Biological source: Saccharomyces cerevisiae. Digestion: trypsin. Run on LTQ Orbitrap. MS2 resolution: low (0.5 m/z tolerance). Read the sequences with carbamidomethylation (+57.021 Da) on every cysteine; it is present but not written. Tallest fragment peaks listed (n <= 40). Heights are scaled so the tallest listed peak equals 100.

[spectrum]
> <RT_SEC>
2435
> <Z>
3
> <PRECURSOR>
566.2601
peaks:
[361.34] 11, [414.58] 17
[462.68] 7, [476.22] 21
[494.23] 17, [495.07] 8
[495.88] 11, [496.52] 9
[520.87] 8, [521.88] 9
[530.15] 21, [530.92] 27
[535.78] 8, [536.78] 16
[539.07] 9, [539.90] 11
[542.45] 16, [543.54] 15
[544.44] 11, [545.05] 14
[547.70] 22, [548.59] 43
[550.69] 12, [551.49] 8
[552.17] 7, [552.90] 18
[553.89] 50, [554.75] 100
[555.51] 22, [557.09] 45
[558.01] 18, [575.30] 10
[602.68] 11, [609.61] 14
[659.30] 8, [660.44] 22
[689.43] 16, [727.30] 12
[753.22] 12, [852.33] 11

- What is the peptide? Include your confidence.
  QDHVVHEYNVDADR (very high)

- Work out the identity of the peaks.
  361.34 [y_3], 476.22 [y_4], 575.30 [y_5], 609.61 [y_10(2+)], 689.43 [y_6], 727.30 [y_12(2+)], 852.33 [y_7]

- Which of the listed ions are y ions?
  y3, y4, y5, y6, y7, y10 and y12.

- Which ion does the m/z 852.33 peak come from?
  The peak at m/z 852.33 is y_7: the last 7 residues (YNVDADR), charge 1+.

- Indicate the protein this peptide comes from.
  Probable phosphatase PSR2 (PSR2, Q07949), residues 139 to 152.